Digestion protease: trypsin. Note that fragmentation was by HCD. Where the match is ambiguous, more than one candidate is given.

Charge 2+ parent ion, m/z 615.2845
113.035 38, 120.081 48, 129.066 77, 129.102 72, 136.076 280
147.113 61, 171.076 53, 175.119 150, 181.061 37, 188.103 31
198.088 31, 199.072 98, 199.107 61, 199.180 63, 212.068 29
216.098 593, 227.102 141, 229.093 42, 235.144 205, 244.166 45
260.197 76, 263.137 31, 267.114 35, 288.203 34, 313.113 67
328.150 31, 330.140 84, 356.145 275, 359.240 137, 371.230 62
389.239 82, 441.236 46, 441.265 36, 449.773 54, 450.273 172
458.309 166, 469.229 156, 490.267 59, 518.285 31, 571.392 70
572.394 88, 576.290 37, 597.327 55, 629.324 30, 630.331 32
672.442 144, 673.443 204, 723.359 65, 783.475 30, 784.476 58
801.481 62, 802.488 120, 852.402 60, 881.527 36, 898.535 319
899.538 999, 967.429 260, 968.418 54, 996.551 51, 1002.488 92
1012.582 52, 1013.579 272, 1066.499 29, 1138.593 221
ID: YVDEFC(+57.02)LQR
Reliability: 95%
Other contenders: n/a
Modifications: carbamidomethylation on C6 | Molecular formula: C54H80N14O17S | Bond coverage: 6 of 8 | Neutral mass: 1228.554 Da | Order not fixed by the main ion series: C6-Q8
Ion assignments:
120.081  immonium F
136.076  immonium Y
175.119  y1
235.144  a2
263.137  b2
576.290  y4
723.359  y5
852.402  y6
967.429  y7
1066.499  y8